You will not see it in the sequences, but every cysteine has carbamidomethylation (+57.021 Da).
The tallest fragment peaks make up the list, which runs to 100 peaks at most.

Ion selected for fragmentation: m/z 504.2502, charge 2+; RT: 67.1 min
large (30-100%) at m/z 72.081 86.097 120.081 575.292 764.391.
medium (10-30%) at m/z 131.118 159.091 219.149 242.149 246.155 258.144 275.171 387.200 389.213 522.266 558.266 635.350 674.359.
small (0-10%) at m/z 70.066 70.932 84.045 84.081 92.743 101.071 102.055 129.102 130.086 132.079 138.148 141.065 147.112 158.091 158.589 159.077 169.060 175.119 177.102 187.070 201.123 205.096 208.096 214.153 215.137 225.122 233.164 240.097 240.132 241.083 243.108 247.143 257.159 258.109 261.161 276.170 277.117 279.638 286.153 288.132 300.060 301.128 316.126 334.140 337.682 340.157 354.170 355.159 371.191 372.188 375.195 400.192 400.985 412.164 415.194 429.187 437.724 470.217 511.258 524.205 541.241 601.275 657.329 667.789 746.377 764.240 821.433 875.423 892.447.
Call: EGFVWNQK (prob. 99%)
Elemental formula: C47H66N12O13 | Monoisotopic mass: 1006.4872 Da | Precursor error: -1.4 ppm | Matched intensity: 53% | Bond coverage: 6 of 7 | From protein: Carboxylesterase (BATR1942_06670, A0ABN3ZDQ0) | Protein positions: 201-208 | Measured neutral mass: 1006.486 Da | Stretches of unproven order: E1-G2
Marked peaks: V immonium = 72.08; E-H2O immonium = 84.05; K-NH3 immonium = 84.08; Q immonium = 101.07; a(1) = 102.06; F immonium = 120.08; y(1)-H2O = 129.10; y(1)-NH3 = 130.09; y(1) = 147.11; a(2) = 159.08; W immonium = 159.09; b(2)-H2O = 169.06; int GF-CO = 177.10; b(2) = 187.07; int GF = 205.10; int FV-CO = 219.15; int NQ = 243.11; int FV = 247.14; y(2)-H2O = 257.16; y(2)-NH3 = 258.14; y(2) = 275.17; y(4)-NH3²⁺ = 279.64; int VW = 286.15; int WN = 301.13; b(3)-H2O = 316.13; b(3) = 334.14; y(5)²⁺ = 337.68; y(3)-NH3 = 372.19; y(3) = 389.21; b(4)-H2O = 415.19; int WNQ = 429.19; y(4)-NH3 = 558.27; y(4) = 575.29; b(5)-H2O = 601.28; y(5)-NH3 = 657.33; y(5) = 674.36; y(6) = 821.43
Likely interfering peptide: IQELFEAR, 2+, precursor 503.27. Ions: y(1) = 175.12; b(2) = 242.15; y(2) = 246.16; b(3) = 371.19; y(3) = 375.20; y(4) = 522.27; y(5) = 635.35; y(6) = 764.39; y(7) = 892.45

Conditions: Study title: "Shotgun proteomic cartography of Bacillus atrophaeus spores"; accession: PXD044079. The sample under study is from Bacillus atrophaeus ATCC 9372. Conditions of this sample: strain: ATCC 9372; material: spores; extract: SDS-PAGE single band, trypsin digest. The protease used was trypsin. Spectra were acquired on Q Exactive HF.